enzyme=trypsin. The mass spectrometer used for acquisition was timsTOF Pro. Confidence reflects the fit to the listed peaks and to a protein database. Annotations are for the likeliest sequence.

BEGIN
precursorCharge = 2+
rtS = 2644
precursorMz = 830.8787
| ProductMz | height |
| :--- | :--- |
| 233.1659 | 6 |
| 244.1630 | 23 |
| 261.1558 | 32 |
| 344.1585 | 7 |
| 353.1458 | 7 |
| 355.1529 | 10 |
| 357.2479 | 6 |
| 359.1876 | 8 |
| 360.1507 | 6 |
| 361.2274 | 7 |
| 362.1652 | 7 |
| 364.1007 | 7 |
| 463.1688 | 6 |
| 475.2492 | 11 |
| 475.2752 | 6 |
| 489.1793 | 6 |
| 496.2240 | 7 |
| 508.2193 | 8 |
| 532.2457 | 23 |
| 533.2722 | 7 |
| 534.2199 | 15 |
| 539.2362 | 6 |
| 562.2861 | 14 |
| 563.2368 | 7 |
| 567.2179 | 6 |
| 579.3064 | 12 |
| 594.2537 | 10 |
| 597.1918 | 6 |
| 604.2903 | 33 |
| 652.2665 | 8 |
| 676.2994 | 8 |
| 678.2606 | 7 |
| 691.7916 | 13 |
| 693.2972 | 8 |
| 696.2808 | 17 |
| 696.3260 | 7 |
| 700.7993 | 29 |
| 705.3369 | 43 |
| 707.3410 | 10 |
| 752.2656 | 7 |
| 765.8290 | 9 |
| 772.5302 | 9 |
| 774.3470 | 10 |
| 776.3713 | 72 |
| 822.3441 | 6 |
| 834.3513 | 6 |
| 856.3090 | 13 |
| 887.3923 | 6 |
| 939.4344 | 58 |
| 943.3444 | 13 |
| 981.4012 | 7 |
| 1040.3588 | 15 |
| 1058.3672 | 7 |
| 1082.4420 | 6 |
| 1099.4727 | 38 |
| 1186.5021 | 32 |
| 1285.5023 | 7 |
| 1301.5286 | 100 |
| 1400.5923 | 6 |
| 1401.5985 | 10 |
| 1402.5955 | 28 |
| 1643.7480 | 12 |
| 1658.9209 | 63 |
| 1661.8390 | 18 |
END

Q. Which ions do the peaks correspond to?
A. 244.1630: y2, 359.1876: y3, 604.2903: y6, 705.3369: y7, 776.3713: y8, 939.4344: y9, 1099.4727: y10, 1186.5021: y11, 1301.5286: y12, 1400.5923: y13, 700.7993: y13(2+), 774.3470: y14(2+), 261.1558: b2, 475.2492: b4, 562.2861: b5, 1082.4420: y10-NH3, 691.7916: y13-H2O(2+), 765.8290: y14-NH3(2+), 233.1659: a2, 1401.5985: y13 13C

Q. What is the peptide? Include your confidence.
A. IFVDSC[Carbamidomethyl]YATASSDPK (prob. 99%)

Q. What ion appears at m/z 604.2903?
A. m/z 604.2903 is identified as y6, representing the last 6 residues (ASSDPK), charge 1+.

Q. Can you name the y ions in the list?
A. y2, y3, y6, y7, y8, y9, y10, y11, y12, y13 and y14.